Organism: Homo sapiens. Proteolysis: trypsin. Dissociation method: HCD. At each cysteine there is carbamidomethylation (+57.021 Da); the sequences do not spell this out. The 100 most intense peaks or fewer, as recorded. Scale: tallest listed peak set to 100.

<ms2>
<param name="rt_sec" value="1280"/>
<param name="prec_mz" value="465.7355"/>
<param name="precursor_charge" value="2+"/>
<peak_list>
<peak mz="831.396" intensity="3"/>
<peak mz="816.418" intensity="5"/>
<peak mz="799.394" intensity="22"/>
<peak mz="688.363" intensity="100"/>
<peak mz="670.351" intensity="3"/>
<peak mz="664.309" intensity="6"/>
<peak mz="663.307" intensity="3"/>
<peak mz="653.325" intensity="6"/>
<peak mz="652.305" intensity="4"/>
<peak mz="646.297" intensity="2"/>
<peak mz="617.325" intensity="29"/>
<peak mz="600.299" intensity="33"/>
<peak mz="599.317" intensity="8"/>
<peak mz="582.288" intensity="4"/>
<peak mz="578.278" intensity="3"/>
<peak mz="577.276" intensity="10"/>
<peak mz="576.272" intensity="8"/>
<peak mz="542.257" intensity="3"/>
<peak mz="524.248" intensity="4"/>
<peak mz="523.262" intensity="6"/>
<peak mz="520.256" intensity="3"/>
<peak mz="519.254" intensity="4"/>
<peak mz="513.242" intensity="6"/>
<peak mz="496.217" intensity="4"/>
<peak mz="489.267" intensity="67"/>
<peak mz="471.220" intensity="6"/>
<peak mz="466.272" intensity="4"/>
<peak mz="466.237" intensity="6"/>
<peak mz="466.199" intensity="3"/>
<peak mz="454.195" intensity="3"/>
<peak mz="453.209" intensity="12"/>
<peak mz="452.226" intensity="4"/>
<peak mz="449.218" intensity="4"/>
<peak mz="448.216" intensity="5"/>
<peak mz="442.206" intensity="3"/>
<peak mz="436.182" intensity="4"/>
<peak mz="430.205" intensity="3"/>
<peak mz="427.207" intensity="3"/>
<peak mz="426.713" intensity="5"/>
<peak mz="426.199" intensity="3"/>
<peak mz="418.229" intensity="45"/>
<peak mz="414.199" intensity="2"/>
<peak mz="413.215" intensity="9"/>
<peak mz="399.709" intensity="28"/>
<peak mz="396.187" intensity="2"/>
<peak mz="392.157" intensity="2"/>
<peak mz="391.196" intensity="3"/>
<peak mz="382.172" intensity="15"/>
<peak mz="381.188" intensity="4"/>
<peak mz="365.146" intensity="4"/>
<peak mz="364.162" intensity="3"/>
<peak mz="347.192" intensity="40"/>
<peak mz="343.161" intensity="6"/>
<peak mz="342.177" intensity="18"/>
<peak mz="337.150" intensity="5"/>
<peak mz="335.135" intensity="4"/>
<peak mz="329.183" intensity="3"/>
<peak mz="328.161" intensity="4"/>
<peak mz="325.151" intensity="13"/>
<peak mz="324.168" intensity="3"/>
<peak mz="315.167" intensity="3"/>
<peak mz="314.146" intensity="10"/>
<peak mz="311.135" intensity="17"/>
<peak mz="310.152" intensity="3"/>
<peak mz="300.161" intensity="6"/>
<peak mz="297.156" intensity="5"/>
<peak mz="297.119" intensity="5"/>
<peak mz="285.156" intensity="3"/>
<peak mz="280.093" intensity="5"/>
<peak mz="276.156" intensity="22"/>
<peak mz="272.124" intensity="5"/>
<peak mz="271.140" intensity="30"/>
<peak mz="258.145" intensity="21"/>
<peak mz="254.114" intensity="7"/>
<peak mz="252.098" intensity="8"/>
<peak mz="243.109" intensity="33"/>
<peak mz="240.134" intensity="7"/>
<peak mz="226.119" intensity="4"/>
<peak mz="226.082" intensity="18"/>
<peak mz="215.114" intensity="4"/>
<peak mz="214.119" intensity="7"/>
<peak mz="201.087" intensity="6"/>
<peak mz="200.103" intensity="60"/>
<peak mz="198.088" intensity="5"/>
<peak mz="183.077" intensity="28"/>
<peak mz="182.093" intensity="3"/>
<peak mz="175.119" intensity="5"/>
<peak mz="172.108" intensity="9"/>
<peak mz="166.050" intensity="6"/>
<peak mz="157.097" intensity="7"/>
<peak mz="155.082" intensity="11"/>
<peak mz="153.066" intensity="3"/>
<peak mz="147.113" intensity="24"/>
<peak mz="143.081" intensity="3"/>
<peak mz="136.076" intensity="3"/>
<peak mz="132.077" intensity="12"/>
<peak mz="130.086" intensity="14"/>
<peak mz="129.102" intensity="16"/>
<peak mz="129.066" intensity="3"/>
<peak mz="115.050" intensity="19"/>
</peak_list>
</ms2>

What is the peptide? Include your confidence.
[+43.0058]-AQAQAAAEK
ID confidence: very high, 99%

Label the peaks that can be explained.
115.050: b1
129.102: y1-H2O
130.086: y1-NH3
143.081: internal AA
147.113: y1
172.108: internal QA-CO
183.077: internal AE-H2O
200.103: internal QA
201.087: internal AE
214.119: internal AAA
215.114: a2
226.082: b2-NH3
243.109: b2
254.114: internal AAE-H2O
258.145: y2-H2O
271.140: internal AQA
272.124: internal AAE
276.156: y2
297.119: b3-NH3
300.161: y6-H2O^2
314.146: b3
328.161: internal QAQ
329.183: y3-H2O
342.177: internal AQAA
343.161: internal AAAE
347.192: y3
399.709: y8-H2O^2
418.229: y4
442.206: b4
489.267: y5
496.217: b5-NH3
513.242: b5
599.317: y6-H2O
600.299: y6-NH3
617.325: y6
670.351: y7-H2O
688.363: y7
799.394: y8-NH3
816.418: y8

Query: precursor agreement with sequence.
Taking 465.7356 as the calculated m/z, the error equals -0.2 ppm.

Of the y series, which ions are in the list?
y1, y2, y3, y4, y5, y6, y7 and y8.

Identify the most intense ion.
The peak at m/z 688.363 is the ion y7, which here means the last 7 residues (AQAAAEK), charge 1+.

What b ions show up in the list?
b1, b2, b3, b4 and b5.